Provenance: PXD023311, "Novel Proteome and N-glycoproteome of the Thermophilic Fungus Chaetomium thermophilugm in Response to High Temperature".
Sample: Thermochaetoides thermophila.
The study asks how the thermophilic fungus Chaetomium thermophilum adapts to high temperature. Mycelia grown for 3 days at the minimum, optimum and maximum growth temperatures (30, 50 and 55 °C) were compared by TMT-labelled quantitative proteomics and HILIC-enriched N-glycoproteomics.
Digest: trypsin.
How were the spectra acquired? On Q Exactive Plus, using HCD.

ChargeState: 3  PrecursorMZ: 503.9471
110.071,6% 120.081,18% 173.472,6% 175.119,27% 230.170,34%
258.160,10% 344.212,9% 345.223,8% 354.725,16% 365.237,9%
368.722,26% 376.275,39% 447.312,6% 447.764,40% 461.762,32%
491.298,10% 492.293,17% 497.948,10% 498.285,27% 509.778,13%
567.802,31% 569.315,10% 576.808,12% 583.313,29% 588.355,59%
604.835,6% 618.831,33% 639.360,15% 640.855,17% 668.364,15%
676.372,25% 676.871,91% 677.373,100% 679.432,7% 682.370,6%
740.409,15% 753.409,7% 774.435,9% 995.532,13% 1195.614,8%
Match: [TMT6plex]-ERPSATFFAVR (fairly confident, 90%)
PTMs: a TMT 6/10/11-plex tag on the N-terminus; Formula: C66[13C]4H109N18[15N]O18; Error: -7.1 ppm; Explained intensity: 38%; Taxon: Chaetomium thermophilum
Fragment matches:
y1 175.119
y3 345.223
y4 492.293
y5 639.360
y6 740.409
y9 995.532
b2^2 258.160
b7^2 509.778
b8^2 583.313
b9^2 618.831
b10^2 668.364
y10-NH3^2 567.802
b2-NH3 498.285
b4-NH3 682.370
b5-NH3 753.409
prec-H2O^3 497.948
immonium F 120.081
intact tag 230.170